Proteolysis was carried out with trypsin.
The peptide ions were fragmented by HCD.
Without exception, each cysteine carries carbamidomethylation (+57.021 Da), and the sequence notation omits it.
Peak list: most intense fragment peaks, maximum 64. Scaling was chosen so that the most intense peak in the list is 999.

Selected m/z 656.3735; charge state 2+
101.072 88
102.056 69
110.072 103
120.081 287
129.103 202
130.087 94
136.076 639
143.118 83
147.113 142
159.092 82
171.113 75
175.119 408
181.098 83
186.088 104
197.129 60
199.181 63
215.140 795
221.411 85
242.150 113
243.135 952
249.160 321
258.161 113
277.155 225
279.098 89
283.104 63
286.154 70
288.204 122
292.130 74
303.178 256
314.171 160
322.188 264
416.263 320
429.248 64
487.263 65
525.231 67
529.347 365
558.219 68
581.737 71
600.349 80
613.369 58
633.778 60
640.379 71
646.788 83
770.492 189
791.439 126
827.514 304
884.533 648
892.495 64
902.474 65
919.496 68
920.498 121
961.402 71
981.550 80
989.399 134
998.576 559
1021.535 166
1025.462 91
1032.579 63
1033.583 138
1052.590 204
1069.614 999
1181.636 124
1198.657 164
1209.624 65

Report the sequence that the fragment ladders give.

With a charge of 2+, the precursor at m/z 656.3735 amounts to 1310.732 Da as a neutral molecule.

y fragments, read from the C-terminus, starting with one water and one proton (19.018):
y1 175.119: +156.101 = R
y2 303.178: +128.059 = Q
y3 416.263: +113.085 = L/I
y4 529.347: +113.084 = L/I
y6 770.492: +241.145 = a gap consistent with L/I + Q
y7 827.514: +57.022 = G
y8 884.533: +57.019 = G
y9 998.576: +114.043 = N
y10 1069.614: +71.038 = A
y11 1198.657: +129.043 = E
Delta mass, final y ion to intact peptide (MH+): 113.08 = L/I

From the N-terminus, the b series, with one proton (1.007) as its origin:
b2 243.135: +242.128 = a gap consistent with E + L/I, or K + N
b3 314.171: +71.036 = A

Result: LEANGG<gap 241.145>LLQR, incomplete where a mass is shown. Leu and Ile weigh the same, so both are written L.

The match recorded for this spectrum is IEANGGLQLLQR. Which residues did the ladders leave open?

241.145: LQ, 241.143 by calculation
Its calculated mass is 1310.731 Da, and the precursor gives 1310.732.

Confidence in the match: 99%
Peak labels: 175.119 y1, 303.178 y2, 416.263 y3, 529.347 y4, 770.492 y6, 827.514 y7, 884.533 y8, 998.576 y9, 1069.614 y10, 1198.657 y11, 243.135 b2, 314.171 b3, 286.154 y2-NH3, 640.379 y5-NH3, 981.550 y9-NH3, 1052.590 y10-NH3, 1181.636 y11-NH3, 525.231 b6-NH3, 215.140 a2, 143.118 GL-CO internal, 171.113 GL internal, 186.088 AN internal, 242.150 LQ internal, 101.072 imm Q, 102.056 imm E